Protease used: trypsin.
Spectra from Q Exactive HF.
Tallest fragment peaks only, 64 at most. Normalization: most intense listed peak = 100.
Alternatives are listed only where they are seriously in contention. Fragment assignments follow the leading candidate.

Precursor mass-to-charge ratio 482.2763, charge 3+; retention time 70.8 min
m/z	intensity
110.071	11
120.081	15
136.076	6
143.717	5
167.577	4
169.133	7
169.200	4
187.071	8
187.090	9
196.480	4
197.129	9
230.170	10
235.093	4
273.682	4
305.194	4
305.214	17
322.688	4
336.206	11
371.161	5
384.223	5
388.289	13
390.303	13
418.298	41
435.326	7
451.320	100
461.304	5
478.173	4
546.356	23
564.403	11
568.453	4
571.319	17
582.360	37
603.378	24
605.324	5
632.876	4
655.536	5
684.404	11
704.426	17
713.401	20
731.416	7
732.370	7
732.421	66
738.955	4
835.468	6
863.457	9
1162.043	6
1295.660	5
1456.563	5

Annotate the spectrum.
451.320 y1, 582.360 y2, 713.401 y3, 418.298 b1, 546.356 b2, 603.378 b3, 732.421 b4, 863.457 b5, 390.303 a1, 704.426 a4, 835.468 a5, 187.071 internal-GE, 305.214 cleaved tag

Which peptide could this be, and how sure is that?
[TMTpro]-LQGEMMK[TMTpro]
Confidence: confident, 99%

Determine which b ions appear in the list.
b1, b2, b3, b4 and b5.